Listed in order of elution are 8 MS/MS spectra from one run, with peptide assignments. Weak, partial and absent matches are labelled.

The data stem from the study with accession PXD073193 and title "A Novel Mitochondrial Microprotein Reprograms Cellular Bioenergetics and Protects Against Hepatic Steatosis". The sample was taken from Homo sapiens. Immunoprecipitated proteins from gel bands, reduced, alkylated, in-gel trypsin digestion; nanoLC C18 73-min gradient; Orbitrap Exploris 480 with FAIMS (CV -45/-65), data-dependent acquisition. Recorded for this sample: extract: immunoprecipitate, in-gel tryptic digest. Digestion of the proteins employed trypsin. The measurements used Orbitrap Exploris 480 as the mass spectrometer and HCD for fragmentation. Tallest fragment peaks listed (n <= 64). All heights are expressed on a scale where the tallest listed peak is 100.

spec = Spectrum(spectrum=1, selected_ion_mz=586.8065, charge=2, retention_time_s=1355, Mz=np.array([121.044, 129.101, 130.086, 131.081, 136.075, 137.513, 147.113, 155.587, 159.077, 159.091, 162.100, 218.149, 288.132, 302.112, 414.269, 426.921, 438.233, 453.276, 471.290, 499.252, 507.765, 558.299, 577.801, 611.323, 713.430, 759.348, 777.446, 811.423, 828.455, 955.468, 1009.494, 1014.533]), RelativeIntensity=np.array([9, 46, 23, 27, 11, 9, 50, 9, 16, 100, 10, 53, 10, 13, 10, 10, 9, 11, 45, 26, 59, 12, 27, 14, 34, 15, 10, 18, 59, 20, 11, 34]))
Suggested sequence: GTWDNKGPVAK
Est. probability: 0.99
Labelled peaks:
129.101,y1-18
130.086,y1-17
131.081,a2
147.113,y1
159.077,b2
159.091,immonium W
218.149,y2
288.132,TW internal
302.112,WD internal
414.269,y4
471.290,y5
499.252,y9-17^2
507.765,y9^2
558.299,y10^2
577.801,p-18^2
713.430,y7
759.348,b7
811.423,y8-17
828.455,y8
955.468,b9
1014.533,y9

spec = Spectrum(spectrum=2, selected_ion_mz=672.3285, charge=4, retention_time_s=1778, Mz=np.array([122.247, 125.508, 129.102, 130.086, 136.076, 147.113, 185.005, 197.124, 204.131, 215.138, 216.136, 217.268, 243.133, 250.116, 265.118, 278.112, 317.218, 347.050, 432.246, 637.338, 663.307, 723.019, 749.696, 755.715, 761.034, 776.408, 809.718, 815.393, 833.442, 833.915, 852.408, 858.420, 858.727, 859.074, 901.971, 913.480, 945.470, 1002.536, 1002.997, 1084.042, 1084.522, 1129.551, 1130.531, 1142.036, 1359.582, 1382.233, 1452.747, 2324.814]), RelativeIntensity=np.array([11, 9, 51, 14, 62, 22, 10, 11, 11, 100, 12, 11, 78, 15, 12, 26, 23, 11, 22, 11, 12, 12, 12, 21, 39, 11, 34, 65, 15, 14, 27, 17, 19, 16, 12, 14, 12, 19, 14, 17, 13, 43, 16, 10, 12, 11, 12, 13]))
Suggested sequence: LEYNYNSHNVYIM[Oxidation]ADKQK[Formyl]NGIK
Est. probability: 0.50
Competing matches: LEYNYNSHNVYIM[Oxidation]ADK[Formyl]QKNGIK, 0.35
Labelled peaks for the first candidate:
129.102,y1-18
130.086,y1-17
136.076,immonium Y
147.113,y1
215.138,a2
216.136,y4^2
243.133,b2
250.116,YN-28 internal
278.112,YN internal
317.218,y3
723.019,y18^3
761.034,y19^3
776.408,y13^2
809.718,b20^3
815.393,y20^3
833.442,y14^2
858.420,y21^3
901.971,y15^2
913.480,y16-64^2
945.470,y16^2
1084.042,y18^2
1452.747,y12

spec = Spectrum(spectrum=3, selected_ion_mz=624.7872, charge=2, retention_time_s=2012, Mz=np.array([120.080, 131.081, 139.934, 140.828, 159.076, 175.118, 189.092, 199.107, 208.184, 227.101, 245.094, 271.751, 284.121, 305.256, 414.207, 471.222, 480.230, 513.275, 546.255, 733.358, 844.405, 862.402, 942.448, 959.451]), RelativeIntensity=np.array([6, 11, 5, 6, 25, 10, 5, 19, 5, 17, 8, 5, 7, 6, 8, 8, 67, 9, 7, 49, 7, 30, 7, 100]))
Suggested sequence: SAMPEGYVQE[Dehydrated]R
Est. probability: 0.85
Labelled peaks:
131.081,a2
159.076,b2
175.118,y1
199.107,PE-28 internal
227.101,PE internal
284.121,PEG internal
414.207,y3
471.222,y8-18^2
480.230,y8^2
513.275,y4
546.255,PEGYV internal
733.358,y6
862.402,y7
959.451,y8

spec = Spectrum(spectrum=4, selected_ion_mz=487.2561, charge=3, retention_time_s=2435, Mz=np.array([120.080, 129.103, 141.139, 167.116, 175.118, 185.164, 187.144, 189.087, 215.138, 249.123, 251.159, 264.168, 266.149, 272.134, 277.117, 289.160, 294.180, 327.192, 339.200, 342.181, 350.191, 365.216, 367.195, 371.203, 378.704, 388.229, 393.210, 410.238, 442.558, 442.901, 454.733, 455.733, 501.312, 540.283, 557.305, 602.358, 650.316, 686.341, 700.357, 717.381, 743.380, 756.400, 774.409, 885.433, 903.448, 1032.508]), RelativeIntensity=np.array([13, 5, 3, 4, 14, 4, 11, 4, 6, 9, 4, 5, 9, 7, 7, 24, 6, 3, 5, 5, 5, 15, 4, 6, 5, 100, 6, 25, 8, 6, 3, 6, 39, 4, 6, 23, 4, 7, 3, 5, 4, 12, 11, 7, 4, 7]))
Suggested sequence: AE[Dehydrated]VKFEGDTLVNR
Est. probability: 0.45
Competing matches: AEVKFE[Dehydrated]GDTLVNR, 0.05
Labelled peaks for the first candidate:
120.080,immonium F
175.118,y1
187.144,TL-28 internal
215.138,TL internal
249.123,FE-28 internal
251.159,y4^2
272.134,y2-17
277.117,FE internal
289.160,y2
339.200,E[Dehydrated]VK internal
350.191,y6-18^2
371.203,y3-17
378.704,y7-18^2
388.229,y3
393.210,b4-17
410.238,b4
501.312,y4
540.283,b5-17
557.305,b5
602.358,y5
686.341,b6
700.357,y6-17
717.381,y6
756.400,y7-18
774.409,y7
885.433,y8-18
903.448,y8
1032.508,y9-18

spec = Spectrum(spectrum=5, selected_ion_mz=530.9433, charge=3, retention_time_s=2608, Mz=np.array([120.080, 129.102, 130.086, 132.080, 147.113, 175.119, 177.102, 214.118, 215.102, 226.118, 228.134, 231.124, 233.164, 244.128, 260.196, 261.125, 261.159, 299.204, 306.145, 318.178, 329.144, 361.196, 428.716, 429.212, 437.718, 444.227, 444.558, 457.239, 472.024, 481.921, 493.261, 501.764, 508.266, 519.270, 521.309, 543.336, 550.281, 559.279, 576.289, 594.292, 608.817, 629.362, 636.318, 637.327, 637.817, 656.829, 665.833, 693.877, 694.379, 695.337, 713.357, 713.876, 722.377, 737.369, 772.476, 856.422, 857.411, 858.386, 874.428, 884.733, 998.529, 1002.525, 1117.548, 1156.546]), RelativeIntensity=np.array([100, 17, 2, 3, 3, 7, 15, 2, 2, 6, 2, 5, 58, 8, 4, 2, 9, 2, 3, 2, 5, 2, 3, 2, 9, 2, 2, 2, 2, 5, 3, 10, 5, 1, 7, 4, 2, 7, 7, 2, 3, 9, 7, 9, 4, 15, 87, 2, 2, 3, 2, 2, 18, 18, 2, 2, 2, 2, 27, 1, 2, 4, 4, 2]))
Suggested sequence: FLGGVDKHTQFWR
Est. probability: 0.99
Labelled peaks:
120.080,immonium F
175.119,y1
214.118,GGV internal
215.102,VD internal
228.134,LGG internal
233.164,a2
244.128,DK internal
261.159,b2
318.178,b3
329.144,GGVD internal
361.196,y2
428.716,y6-18^2
437.718,y6^2
444.227,y11^3
444.558,y11^3 M+1
481.921,y12^3
501.764,y7^2
508.266,y3
550.281,y8-18^2
559.279,y8^2
608.817,y9^2
636.318,y4
637.327,y10^2
656.829,y11-18^2
665.833,y11^2
722.377,y12^2
737.369,y5
856.422,y6-18
857.411,y6-17
874.428,y6
1002.525,y7
1117.548,y8

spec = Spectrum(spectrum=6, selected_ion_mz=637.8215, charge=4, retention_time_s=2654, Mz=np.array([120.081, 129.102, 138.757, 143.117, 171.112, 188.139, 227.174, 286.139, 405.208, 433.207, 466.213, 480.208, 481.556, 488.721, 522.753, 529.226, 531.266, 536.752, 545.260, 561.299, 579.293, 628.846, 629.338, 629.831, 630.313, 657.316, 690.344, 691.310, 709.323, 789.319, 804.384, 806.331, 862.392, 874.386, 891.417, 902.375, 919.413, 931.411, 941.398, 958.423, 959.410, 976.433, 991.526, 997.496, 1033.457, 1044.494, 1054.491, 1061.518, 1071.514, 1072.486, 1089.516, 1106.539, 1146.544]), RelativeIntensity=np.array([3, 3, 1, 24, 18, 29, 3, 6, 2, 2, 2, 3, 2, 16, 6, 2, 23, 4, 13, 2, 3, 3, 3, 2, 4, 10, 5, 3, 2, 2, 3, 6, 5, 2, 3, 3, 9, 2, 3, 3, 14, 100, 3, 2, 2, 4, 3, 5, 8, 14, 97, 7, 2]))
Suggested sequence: unidentified

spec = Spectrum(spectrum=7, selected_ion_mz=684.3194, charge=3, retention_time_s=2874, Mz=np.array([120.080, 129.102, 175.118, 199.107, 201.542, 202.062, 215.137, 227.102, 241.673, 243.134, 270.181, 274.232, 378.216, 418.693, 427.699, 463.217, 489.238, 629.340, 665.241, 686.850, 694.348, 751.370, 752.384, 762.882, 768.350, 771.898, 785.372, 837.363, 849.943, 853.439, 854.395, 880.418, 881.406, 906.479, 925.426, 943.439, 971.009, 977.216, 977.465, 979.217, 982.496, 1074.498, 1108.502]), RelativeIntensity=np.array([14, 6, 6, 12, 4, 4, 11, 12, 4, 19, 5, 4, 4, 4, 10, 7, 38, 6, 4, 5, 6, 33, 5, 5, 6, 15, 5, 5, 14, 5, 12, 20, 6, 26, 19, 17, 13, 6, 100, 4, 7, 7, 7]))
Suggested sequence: not identified

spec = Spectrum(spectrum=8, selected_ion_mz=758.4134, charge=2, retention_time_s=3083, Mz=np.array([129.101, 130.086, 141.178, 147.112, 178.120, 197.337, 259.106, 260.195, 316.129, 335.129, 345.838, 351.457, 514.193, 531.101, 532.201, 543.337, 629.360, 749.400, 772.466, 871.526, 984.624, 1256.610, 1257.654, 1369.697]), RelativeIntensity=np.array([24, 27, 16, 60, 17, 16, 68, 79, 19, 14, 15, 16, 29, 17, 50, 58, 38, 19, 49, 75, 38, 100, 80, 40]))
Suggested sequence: FE[Dehydrated]GDTLVNRIELK
Est. probability: 0.90
Labelled peaks:
129.101,y1-18
130.086,y1-17
147.112,y1
259.106,b2
260.195,y2
316.129,b3
514.193,b5-18
532.201,b5
543.337,y9^2
629.360,y11^2
749.400,p-18^2
772.466,y6
871.526,y7
984.624,y8
1256.610,b11
1369.697,b12